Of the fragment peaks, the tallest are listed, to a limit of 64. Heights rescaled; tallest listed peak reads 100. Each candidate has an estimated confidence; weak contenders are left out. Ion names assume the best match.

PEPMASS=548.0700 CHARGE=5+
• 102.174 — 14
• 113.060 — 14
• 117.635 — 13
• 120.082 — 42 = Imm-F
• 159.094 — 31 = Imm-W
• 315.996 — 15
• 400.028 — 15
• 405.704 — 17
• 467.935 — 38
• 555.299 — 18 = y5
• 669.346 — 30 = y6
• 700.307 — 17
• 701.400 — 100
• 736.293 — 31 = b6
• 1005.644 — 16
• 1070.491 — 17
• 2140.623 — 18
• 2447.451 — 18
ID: RDEDGYFWIMGRVDDVINVSGHR (prob. 60%); or another sequence or form (prob. 40%)
Precursor neutral mass: 2735.314 Da

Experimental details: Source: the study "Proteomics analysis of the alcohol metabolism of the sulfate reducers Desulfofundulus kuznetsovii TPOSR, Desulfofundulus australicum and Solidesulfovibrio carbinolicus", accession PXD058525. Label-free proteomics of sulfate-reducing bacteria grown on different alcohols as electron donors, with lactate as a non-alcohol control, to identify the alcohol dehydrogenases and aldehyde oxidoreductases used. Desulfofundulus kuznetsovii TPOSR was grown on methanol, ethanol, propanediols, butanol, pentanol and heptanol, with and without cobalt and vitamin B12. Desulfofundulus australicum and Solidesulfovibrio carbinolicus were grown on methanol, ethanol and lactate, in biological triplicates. Sample details: material: cells; genotype: wild type; treatment: electron donor: ethanol; dose: 20 mM; medium: sulfate basal medium with cobalt and vitamin B12; time: mid-exponential phase. Proteolysis was carried out with trypsin. How were the spectra acquired? On Orbitrap Exploris 480, using HCD.